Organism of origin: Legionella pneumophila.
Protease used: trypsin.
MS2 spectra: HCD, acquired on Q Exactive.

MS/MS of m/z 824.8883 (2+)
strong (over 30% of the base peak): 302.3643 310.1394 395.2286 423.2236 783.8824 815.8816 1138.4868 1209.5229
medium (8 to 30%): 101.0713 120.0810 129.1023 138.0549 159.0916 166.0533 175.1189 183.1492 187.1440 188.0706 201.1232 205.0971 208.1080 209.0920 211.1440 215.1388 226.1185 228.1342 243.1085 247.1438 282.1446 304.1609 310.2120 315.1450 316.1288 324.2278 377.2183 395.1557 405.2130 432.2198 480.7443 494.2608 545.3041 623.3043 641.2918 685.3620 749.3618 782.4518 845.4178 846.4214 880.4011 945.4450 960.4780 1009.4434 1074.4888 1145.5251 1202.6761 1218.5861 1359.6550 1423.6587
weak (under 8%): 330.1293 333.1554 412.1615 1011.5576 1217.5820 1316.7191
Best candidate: QPTLAEEMGM[Oxidation]LQER (prob. 0.98)
Modifications: oxidation on M10
Calculated monoisotopic mass: 1647.7596 Da
Cleavages seen: 10 of 13
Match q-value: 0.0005
From protein: ATP synthase subunit beta (atpD, Q5ZRA1)
Position in protein: 267-280
Taxon: Legionella pneumophila
Peak labels: 101.0713 a1; 175.1189 y1; 187.1440 int. TL-CO; 208.1080 b2-H2O; 209.0920 b2-NH3; 215.1388 int. TL; 226.1185 b2; 304.1609 y2; 310.1394 b3-NH3; 330.1293 int. AEE; 423.2236 b4-NH3; 432.2198 y3; 494.2608 b5-NH3; 545.3041 y4; 623.3043 b6-NH3; 685.3620 y6-CH4SO; 749.3618 y6; 815.8816 prec-H2O^2; 880.4011 y7; 945.4450 y8-CH4SO; 1009.4434 y8; 1074.4888 y9-CH4SO; 1138.4868 y9; 1145.5251 y10-CH4SO; 1209.5229 y10; 1359.6550 y12-CH4SO; 1423.6587 y12